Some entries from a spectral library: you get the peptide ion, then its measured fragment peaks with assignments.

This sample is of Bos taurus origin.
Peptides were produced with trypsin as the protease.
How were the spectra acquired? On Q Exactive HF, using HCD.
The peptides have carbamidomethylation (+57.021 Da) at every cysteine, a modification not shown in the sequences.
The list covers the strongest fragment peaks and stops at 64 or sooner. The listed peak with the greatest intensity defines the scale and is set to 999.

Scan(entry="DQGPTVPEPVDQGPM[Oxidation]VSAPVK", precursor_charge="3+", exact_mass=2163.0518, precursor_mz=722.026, peak_mz=[147.113, 157.097, 159.091, 169.133, 199.108, 201.123, 215.813, 215.839, 226.081, 227.102, 227.175, 242.149, 244.092, 255.149, 269.123, 272.176, 301.115, 303.978, 312.155, 333.192, 337.184, 342.205, 343.234, 349.149, 381.215, 422.731, 451.242, 501.302, 538.251, 570.282, 575.823, 580.270, 598.280, 599.273, 602.322, 638.848, 670.845, 682.871, 691.311, 713.341, 783.893, 790.380, 806.372, 824.371, 837.494, 844.467, 845.457, 856.406, 873.415, 883.341, 901.481, 935.513, 937.418, 957.456, 987.503, 1012.514, 1028.481, 1029.527, 1085.479, 1107.502, 1108.504, 1143.519, 1145.562, 1203.638], intensity=[365, 152, 229, 180, 186, 160, 331, 999, 137, 200, 197, 320, 272, 169, 147, 639, 145, 349, 194, 132, 154, 142, 232, 173, 160, 254, 223, 203, 183, 133, 250, 368, 301, 159, 872, 134, 520, 412, 331, 152, 297, 182, 282, 200, 138, 143, 140, 198, 242, 137, 472, 284, 250, 183, 157, 138, 134, 157, 157, 134, 145, 630, 165, 863], annotation=["y1", "", "", "", "", "", "", "", "b2-H2O", "", "", "y5-H2O 2+", "b2", "", "", "", "b3", "", "int(PVD)", "", "", "", "y3", "", "", "y8 2+", "y9 2+", "y5", "int(PEPVD)", "", "", "b6-H2O", "b6", "", "", "y13-CH4SO 2+", "y13 2+", "", "", "", "y15 2+", "", "b8-H2O", "b8", "", "y8", "", "", "", "", "y9", "", "", "", "", "y10-NH3", "", "y10", "", "", "", "", "", ""])
Posterior probability: 0.99

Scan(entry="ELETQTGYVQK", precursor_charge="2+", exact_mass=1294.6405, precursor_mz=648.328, peak_mz=[147.113, 173.129, 197.129, 215.139, 216.323, 225.123, 243.135, 275.172, 303.976, 374.240, 447.814, 594.324, 695.376, 811.445, 823.437, 924.479, 1053.519], intensity=[189, 178, 203, 329, 999, 132, 128, 97, 250, 93, 65, 247, 281, 82, 94, 190, 208], annotation=["y1", "", "", "a2", "", "b2-H2O", "b2", "y2", "", "y3", "", "y5", "y6", "", "y7", "y8", "y9"])
Posterior probability: 0.99

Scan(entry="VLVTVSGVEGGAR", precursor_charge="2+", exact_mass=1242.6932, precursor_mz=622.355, peak_mz=[144.081, 147.113, 171.091, 175.119, 185.165, 201.124, 202.083, 213.160, 215.138, 216.098, 216.674, 216.700, 225.098, 244.166, 290.147, 299.139, 303.978, 412.742, 433.172, 444.740, 501.278, 517.290, 517.620, 517.953, 538.620, 538.954, 539.288, 546.297, 546.631, 546.966, 550.815, 567.626, 567.965, 569.842, 583.317, 600.651, 600.986, 601.337, 613.809, 642.380, 645.331, 665.859, 674.369, 674.875, 687.384, 702.344, 706.899, 707.887, 732.365, 738.893, 739.387, 771.902, 775.425, 793.455, 807.430, 816.410, 831.429, 915.485, 931.412, 932.472, 1001.534, 1029.531, 1031.550, 1099.503], intensity=[513, 352, 288, 606, 406, 225, 286, 537, 222, 195, 999, 207, 213, 284, 198, 174, 173, 166, 180, 294, 209, 479, 725, 432, 639, 988, 371, 254, 181, 167, 163, 304, 288, 182, 258, 624, 532, 483, 204, 339, 183, 405, 208, 349, 180, 198, 754, 419, 600, 467, 644, 309, 247, 379, 206, 471, 340, 206, 339, 579, 288, 241, 315, 165], annotation=["", "", "", "y1", "a2", "", "", "b2", "", "", "", "", "", "", "", "", "", "", "", "", "", "", "", "", "", "", "", "", "", "", "", "", "", "", "", "", "", "", "", "", "y7", "", "", "", "", "", "", "", "y8", "", "", "", "", "", "", "", "y9", "", "", "y10", "", "", "y11", ""])
Posterior probability: 0.99